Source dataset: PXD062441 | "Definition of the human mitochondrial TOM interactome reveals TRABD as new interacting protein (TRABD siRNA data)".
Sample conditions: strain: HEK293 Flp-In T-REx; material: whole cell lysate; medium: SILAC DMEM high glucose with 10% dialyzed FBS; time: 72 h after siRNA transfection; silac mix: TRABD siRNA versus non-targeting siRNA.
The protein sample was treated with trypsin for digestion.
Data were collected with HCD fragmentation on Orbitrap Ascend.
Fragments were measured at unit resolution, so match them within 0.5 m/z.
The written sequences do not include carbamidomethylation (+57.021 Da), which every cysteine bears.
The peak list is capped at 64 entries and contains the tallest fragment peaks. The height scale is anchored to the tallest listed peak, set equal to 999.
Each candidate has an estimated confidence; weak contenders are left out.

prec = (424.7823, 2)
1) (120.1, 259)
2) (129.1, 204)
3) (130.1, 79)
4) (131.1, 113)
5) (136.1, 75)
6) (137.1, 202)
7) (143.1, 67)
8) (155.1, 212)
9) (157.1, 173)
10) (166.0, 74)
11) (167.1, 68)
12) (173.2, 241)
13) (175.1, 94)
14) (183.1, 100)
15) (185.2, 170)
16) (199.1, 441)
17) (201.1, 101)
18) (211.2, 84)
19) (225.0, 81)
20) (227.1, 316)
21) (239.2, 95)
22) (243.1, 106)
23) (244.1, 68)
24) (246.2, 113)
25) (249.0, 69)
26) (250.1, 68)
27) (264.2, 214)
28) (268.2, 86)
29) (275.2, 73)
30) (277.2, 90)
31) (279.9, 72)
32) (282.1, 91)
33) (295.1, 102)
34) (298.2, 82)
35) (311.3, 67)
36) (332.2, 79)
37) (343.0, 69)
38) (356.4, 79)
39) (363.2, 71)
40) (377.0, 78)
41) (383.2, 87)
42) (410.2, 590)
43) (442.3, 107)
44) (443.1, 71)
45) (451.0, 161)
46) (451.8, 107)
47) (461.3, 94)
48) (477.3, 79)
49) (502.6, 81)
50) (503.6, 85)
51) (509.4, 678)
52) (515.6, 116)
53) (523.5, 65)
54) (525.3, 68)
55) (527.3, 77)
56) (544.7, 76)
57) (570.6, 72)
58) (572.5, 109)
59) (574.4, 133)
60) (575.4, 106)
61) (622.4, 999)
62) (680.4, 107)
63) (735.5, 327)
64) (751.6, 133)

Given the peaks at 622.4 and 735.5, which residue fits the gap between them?
Observed difference: 113.1. Matching residue: leucine or isoleucine (L/I). Residue mass: 113.1.

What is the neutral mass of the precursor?
847.550 Da. Working: subtract the proton mass 1.00728 from the m/z, then multiply by 2.

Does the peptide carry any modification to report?
Yes, namely a heavy SILAC label on R8.

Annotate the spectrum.
185.2 is y1, 282.1 is y2, 410.2 is y4, 509.4 is y5, 622.4 is y6, 735.5 is y7, 227.1 is b2, 264.2 is y2-H2O, 199.1 is a2

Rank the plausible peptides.
1. LLLVGAPR[+10.0083], 0.99

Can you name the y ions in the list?
y1, y2, y4, y5, y6 and y7.

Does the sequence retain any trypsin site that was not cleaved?
The peptide contains none.

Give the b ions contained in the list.
b2.